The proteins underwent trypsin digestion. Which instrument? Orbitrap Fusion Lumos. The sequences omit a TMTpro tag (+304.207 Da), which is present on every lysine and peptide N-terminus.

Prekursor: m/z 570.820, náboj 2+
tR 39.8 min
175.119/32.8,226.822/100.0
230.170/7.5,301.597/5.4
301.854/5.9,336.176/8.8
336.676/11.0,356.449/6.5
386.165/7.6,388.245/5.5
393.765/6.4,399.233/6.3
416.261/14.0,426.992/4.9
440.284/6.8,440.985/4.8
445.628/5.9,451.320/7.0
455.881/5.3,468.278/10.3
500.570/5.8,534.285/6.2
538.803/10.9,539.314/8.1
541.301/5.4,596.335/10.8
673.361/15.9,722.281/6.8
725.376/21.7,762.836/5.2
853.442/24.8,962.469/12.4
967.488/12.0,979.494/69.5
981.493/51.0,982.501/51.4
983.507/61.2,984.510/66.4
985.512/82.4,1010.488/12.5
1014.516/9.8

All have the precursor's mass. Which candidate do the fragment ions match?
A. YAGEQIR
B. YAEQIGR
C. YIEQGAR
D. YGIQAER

Candidate A, YAGEQIR. Matched fragment ions of the b and y series: 8 for A, 4 for B, 3 for C and 3 for D.

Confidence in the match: 0.99
Fragment assignments: 175.119 -> y_1 | 416.261 -> y_3 | 673.361 -> y_6 | 468.278 -> b_1 | 539.314 -> b_2 | 596.335 -> b_3 | 725.376 -> b_4 | 853.442 -> b_5 | 399.233 -> y_3-NH3 | 440.284 -> a_1